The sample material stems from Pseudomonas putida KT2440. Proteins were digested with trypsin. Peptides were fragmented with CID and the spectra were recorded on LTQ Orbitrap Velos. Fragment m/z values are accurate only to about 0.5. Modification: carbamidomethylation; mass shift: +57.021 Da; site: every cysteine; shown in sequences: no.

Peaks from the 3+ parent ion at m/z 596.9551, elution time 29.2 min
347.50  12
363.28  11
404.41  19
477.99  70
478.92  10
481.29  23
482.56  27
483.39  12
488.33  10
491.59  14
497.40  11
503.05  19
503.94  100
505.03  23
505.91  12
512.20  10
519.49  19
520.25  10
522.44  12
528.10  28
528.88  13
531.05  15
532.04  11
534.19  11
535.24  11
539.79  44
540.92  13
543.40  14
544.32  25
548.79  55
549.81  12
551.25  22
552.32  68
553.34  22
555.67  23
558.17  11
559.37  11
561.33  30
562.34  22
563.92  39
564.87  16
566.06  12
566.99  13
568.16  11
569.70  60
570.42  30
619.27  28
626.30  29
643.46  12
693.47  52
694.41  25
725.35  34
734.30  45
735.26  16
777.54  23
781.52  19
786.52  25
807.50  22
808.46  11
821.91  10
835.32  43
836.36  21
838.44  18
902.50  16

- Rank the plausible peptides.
  * ARPVGVLNM(ox)TDDGGGDAK | 99%

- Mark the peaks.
  m/z 404.41: b8^2
m/z 477.99: b9^2
m/z 481.29: b5
m/z 548.79: y11^2
m/z 619.27: y7
m/z 643.46: b12^2
m/z 693.47: b7
m/z 694.41: b7+i
m/z 734.30: y8
m/z 735.26: y8+i
m/z 781.52: y16^2
m/z 786.52: b16^2
m/z 807.50: b8
m/z 808.46: b8+i
m/z 821.91: b17^2
m/z 835.32: y9
m/z 836.36: y9+i

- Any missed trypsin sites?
  Count: 0.